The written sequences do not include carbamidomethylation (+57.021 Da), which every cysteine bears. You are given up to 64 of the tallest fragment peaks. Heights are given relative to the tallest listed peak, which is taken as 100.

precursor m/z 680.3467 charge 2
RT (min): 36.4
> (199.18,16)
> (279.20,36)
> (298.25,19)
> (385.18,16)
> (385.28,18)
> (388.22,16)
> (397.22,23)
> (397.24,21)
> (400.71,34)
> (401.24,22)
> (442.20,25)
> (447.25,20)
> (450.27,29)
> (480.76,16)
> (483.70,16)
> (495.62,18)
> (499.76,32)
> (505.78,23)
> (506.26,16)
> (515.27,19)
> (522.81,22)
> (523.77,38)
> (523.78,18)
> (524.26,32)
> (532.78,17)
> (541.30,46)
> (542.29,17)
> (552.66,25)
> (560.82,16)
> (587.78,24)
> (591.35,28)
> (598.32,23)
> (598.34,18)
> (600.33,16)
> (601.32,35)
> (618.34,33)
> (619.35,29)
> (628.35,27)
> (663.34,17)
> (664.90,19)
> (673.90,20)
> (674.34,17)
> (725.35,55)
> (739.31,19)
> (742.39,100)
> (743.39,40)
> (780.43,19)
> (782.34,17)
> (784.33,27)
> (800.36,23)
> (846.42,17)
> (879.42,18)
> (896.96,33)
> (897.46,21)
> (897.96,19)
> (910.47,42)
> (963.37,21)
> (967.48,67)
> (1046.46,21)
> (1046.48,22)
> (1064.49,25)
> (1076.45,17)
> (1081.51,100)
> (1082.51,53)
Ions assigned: [(279.20, "y2"), (450.27, "y4"), (618.34, "y6"), (846.42, "y8"), (298.25, "b3"), (385.28, "b4"), (628.35, "b6"), (742.39, "b7"), (910.47, "b9"), (967.48, "b10"), (1081.51, "b11"), (601.32, "y6-NH3"), (725.35, "b7-NH3"), (1064.49, "b11-NH3"), (600.33, "a6 or y6-H2O"), (743.39, "b7+i"), (1082.51, "b11+i")]
Putative peptide: LALSENNPAGNIF
Confidence: confident, 99%
Runners-up: none
PTMs: none
Formula: C60H94N16O20
Mass error: -3.1 ppm
Cleavages seen: 8 of 12
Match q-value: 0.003
Protein: Leukocyte elastase inhibitor (SERPINB1, P30740)
Protein positions: 17-29
Taxon: Homo sapiens
Neutral mass: 1358.679 Da
Stretches of unproven order: L1-L3, P8-A9, I12-F13

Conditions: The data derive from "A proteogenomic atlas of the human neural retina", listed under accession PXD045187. This one is from Homo sapiens. Recorded for this sample: material: neural retina; clinical group: healthy (no visual impairment). Digestion enzyme: chymotrypsin. Analysis was carried out on timsTOF Pro 2. The fragment scans are low resolution (about ±0.5 m/z).